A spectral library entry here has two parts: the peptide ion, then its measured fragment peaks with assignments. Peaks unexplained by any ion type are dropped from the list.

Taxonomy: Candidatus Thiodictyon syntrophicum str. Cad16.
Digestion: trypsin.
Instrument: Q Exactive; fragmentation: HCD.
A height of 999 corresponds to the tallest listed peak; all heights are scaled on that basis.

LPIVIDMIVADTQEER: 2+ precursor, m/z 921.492
"175.1187","126" = y1
"183.1488","543" = a2
"185.1645","69" = internal IV-CO
"211.1435","999" = b2
"213.1594","91" = internal IV
"230.1126","53" = internal TQ
"304.1606","157" = y2
"306.2168","54" = b3-H2O
"310.2115","782" = internal PIV
"324.2272","535" = b3
"328.1854","65" = internal VID
"360.1574","72" = internal IDM
"395.3007","419" = a4
"423.2954","769" = b4
"459.2262","85" = internal VIDM
"473.2422","50" = internal IDMI
"508.3844","138" = a5
"536.3795","127" = b5
"538.3235","157" = internal PIVID
"651.4063","249" = b6
"662.3084","533" = y5
"669.3630","156" = internal PIVIDM
"754.4514","29" = a7
"777.3362","229" = y6
"782.4435","171" = b7
"848.3726","587" = y7
"895.5321","67" = b8
"947.4403","752" = y8
"1060.5250","440" = y9
"1191.5664","462" = y10
"1306.5920","937" = y11
"1419.6774","691" = y12
"1518.7456","405" = y13
"1631.8242","130" = y14
Confidence in the match: confident, 99%

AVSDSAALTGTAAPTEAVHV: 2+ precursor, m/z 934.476
"143.1177","116" = a2
"171.1131","120" = b2
"230.1135","184" = internal SAA
"255.1450","794" = y2
"336.2045","114" = y3-H2O
"513.2301","151" = b6-H2O
"531.2413","202" = b6
"602.2783","220" = b7
"734.3788","154" = y7-H2O
"748.3885","160" = y16++
"752.3931","905" = y7
"823.4286","232" = y8
"894.4700","151" = y9
"1052.5337","999" = y11
"1153.5869","616" = y12
"1266.6681","489" = y13
"1337.7225","169" = y14
Confidence in the match: confident, 99%

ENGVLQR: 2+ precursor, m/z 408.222
"175.1189","343" = y1
"226.0820","154" = b2-H2O
"227.0661","20" = b2-NH3
"242.1499","32" = internal LQ
"270.1812","18" = internal GVL
"283.1035","55" = b3-H2O
"285.1666","20" = y2-H2O
"286.1507","125" = y2-NH3
"301.1137","15" = b3
"303.1772","297" = y2
"382.1714","30" = b4-H2O
"399.2350","98" = y3-NH3
"416.2614","999" = y3
"515.3301","72" = y4
"572.3514","391" = y5
"686.3928","33" = y6
Confidence in the match: confident, 99%

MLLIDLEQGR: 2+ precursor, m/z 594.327
"175.1190","222" = y1
"199.1806","227" = internal LL-CO
"201.1235","47" = internal ID-CO
"217.1370","999" = a2
"227.1754","51" = internal LL
"229.1178","50" = internal ID
"245.1320","959" = b2
"358.2159","289" = b3
"360.1988","229" = y3
"489.2427","161" = y4
"602.3255","396" = y5
"717.3527","906" = y6
"830.4368","608" = y7
"943.5233","874" = y8
"1056.6064","88" = y9
Confidence in the match: confident, 99%